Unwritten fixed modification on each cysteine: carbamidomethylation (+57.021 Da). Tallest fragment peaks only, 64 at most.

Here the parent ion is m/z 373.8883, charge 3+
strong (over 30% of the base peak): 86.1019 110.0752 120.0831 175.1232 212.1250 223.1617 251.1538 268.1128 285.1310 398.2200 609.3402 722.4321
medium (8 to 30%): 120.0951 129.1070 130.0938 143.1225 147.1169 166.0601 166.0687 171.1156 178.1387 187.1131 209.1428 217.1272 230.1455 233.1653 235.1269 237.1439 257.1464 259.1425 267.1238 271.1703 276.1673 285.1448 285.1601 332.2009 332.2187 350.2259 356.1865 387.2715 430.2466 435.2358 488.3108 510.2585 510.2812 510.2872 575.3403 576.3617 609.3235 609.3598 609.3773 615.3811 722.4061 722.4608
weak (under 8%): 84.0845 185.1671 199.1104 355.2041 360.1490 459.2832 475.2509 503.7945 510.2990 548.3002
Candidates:
* LFHLVHPTR - almost certain
Mods: none
Elemental formula: C53H82N16O11
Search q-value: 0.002
Peak labels: 175.1232 = y1, 276.1673 = y2, 187.1131 = y3^2, 510.2812 = y4, 609.3402 = y5, 722.4321 = y6, 430.2466 = y7^2, 503.7945 = y8^2, 398.2200 = b3, 259.1425 = y2-NH3, 355.2041 = y3-H2O, 356.1865 = y3-NH3, 233.1653 = a2, 435.2358 = int(VHPT), 120.0831 = imm F

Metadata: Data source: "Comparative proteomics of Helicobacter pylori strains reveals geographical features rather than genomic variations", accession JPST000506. Conditions of this sample: organism: Helicobacter pylori. Protease for the digest: trypsin.